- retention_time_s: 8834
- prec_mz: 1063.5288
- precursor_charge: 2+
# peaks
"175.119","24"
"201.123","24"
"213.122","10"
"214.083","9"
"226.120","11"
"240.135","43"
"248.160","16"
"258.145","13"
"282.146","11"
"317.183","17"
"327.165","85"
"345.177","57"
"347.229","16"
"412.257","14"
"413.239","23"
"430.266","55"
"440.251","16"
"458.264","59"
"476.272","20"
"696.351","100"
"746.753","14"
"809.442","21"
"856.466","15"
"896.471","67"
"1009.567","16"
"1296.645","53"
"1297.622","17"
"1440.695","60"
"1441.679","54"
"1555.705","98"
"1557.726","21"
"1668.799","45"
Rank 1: LSGSLIDGSGDDLSLGYEVTK
Assignment confidence: 0.99
Other candidates: n/a
Molecular formula: C91H148N22O36; Monoisotopic mass: 2125.0427 Da; Precursor error: +0.2 ppm; Explained intensity: 80%; Bond coverage: 14 of 20; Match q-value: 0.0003; Precursor neutral mass: 2125.043 Da; Order not fixed by the main ion series: L1-S2, G8-S9, G10-D12, G16-Y17, T20-K21
Labelled peaks:
mz,ion
248.160,y2
347.229,y3
476.272,y4
696.351,y6
809.442,y7
896.471,y8
1009.567,y9
1296.645,y12
1440.695,y14
1555.705,y15
1668.799,y16
201.123,b2
258.145,b3
345.177,b4
458.264,b5
240.135,b3-H2O
327.165,b4-H2O
440.251,b5-H2O
317.183,a4
430.266,a5

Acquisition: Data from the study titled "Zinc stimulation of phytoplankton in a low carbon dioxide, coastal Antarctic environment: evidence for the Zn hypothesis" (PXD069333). Protein digestion was performed with trypsin. Run on Orbitrap Fusion.